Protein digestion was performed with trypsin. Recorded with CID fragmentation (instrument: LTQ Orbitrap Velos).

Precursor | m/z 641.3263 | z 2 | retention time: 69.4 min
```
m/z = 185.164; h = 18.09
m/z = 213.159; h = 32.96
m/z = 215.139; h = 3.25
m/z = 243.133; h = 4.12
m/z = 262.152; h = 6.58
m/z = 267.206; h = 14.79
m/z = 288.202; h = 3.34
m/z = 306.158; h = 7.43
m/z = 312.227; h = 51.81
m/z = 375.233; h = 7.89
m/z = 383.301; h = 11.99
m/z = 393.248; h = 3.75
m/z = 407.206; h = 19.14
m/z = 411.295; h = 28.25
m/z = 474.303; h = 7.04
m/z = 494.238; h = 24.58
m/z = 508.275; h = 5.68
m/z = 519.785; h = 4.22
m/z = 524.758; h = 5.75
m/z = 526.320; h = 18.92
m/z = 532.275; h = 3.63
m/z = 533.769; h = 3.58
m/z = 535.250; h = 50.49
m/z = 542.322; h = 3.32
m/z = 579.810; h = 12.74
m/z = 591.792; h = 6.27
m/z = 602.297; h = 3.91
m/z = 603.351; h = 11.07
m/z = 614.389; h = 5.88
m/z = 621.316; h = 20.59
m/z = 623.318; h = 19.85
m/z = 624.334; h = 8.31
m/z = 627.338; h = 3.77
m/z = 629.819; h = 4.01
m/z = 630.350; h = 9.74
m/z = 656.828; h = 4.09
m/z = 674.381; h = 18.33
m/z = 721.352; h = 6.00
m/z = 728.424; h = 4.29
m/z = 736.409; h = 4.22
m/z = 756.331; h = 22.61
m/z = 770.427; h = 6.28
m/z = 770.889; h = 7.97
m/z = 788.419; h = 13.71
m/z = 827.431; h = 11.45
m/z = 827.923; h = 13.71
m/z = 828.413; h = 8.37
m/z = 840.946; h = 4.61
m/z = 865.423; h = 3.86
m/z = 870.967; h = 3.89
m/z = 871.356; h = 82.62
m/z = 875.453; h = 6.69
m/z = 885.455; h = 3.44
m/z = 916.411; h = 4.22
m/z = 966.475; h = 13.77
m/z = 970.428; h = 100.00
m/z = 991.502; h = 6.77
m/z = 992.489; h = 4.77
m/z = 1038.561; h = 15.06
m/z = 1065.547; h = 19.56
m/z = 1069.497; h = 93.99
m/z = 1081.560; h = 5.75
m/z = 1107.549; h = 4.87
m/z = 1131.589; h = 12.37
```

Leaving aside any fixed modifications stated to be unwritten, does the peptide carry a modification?
No, nothing to report.

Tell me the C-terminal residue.
Arginine, R.

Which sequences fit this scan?
VLVVDDFSTMR
Est. probability: 0.99
Other possibilities: n/a

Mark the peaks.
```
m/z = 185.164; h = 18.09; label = a2
m/z = 213.159; h = 32.96; label = b2
m/z = 215.139; h = 3.25; label = ?
m/z = 243.133; h = 4.12; label = ?
m/z = 262.152; h = 6.58; label = ?
m/z = 267.206; h = 14.79; label = ?
m/z = 288.202; h = 3.34; label = ?
m/z = 306.158; h = 7.43; label = y2
m/z = 312.227; h = 51.81; label = b3
m/z = 375.233; h = 7.89; label = ?
m/z = 383.301; h = 11.99; label = a4
m/z = 393.248; h = 3.75; label = ?
m/z = 407.206; h = 19.14; label = y3
m/z = 411.295; h = 28.25; label = b4
m/z = 474.303; h = 7.04; label = ?
m/z = 494.238; h = 24.58; label = y4
m/z = 508.275; h = 5.68; label = ?
m/z = 519.785; h = 4.22; label = ?
m/z = 524.758; h = 5.75; label = ?
m/z = 526.320; h = 18.92; label = b5
m/z = 532.275; h = 3.63; label = ?
m/z = 533.769; h = 3.58; label = ?
m/z = 535.250; h = 50.49; label = y9^2
m/z = 542.322; h = 3.32; label = ?
m/z = 579.810; h = 12.74; label = ?
m/z = 591.792; h = 6.27; label = y10^2
m/z = 602.297; h = 3.91; label = ?
m/z = 603.351; h = 11.07; label = ?
m/z = 614.389; h = 5.88; label = ?
m/z = 621.316; h = 20.59; label = ?
m/z = 623.318; h = 19.85; label = ?
m/z = 624.334; h = 8.31; label = ?
m/z = 627.338; h = 3.77; label = ?
m/z = 629.819; h = 4.01; label = ?
m/z = 630.350; h = 9.74; label = ?
m/z = 656.828; h = 4.09; label = ?
m/z = 674.381; h = 18.33; label = ?
m/z = 721.352; h = 6.00; label = ?
m/z = 728.424; h = 4.29; label = ?
m/z = 736.409; h = 4.22; label = ?
m/z = 756.331; h = 22.61; label = y6
m/z = 770.427; h = 6.28; label = ?
m/z = 770.889; h = 7.97; label = ?
m/z = 788.419; h = 13.71; label = b7
m/z = 827.431; h = 11.45; label = ?
m/z = 827.923; h = 13.71; label = ?
m/z = 828.413; h = 8.37; label = ?
m/z = 840.946; h = 4.61; label = ?
m/z = 865.423; h = 3.86; label = ?
m/z = 870.967; h = 3.89; label = ?
m/z = 871.356; h = 82.62; label = y7
m/z = 875.453; h = 6.69; label = b8
m/z = 885.455; h = 3.44; label = ?
m/z = 916.411; h = 4.22; label = ?
m/z = 966.475; h = 13.77; label = ?
m/z = 970.428; h = 100.00; label = y8
m/z = 991.502; h = 6.77; label = ?
m/z = 992.489; h = 4.77; label = ?
m/z = 1038.561; h = 15.06; label = ?
m/z = 1065.547; h = 19.56; label = ?
m/z = 1069.497; h = 93.99; label = y9
m/z = 1081.560; h = 5.75; label = ?
m/z = 1107.549; h = 4.87; label = ?
m/z = 1131.589; h = 12.37; label = ?
```

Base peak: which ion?
The peak at m/z 970.428 is y8: the last 8 residues (VDDFSTMR), charge 1+.

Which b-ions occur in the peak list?
b2, b3, b4, b5, b7 and b8.

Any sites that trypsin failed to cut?
It has none.